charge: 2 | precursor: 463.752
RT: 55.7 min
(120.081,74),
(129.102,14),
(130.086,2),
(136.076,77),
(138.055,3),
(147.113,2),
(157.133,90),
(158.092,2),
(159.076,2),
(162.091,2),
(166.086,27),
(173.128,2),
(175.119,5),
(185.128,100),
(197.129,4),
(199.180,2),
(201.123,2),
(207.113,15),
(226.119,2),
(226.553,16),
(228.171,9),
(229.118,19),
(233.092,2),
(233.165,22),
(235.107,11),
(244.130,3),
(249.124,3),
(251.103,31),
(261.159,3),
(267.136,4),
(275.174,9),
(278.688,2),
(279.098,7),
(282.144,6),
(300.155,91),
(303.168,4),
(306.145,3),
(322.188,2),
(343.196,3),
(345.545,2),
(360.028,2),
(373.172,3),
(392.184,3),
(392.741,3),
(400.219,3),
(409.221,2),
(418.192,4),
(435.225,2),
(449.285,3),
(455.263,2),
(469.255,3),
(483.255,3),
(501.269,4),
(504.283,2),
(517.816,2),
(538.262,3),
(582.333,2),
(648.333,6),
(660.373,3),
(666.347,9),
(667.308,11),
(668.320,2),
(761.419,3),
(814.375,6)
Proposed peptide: FIKDVGTF
Probability correct: 0.50
Other contenders: something unlisted (confidence 0.50)
Neutral mass: 925.489 Da
What each peak is: 120.081 Imm-F, 166.086 y1, 233.165 a2, 666.347 y6, 648.333 y6-H2O, 267.136 y2, 400.219 KDVG internal, 244.130 b4-NH3(2+), 261.159 b2, 761.419 b7, 249.124 y2-H2O, 373.172 DVGT internal, 306.145 y3-H2O, 343.196 KDV internal, 660.373 b6, 504.283 b4

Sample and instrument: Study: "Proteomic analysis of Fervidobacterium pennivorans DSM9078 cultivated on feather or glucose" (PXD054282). Source organism: Fervidobacterium pennivorans DSM 9078. Sample details: strain: DSM 9078; genome: CP003260. The protein sample was treated with trypsin for digestion. The mass spectrometer used for acquisition was Orbitrap Exploris 480.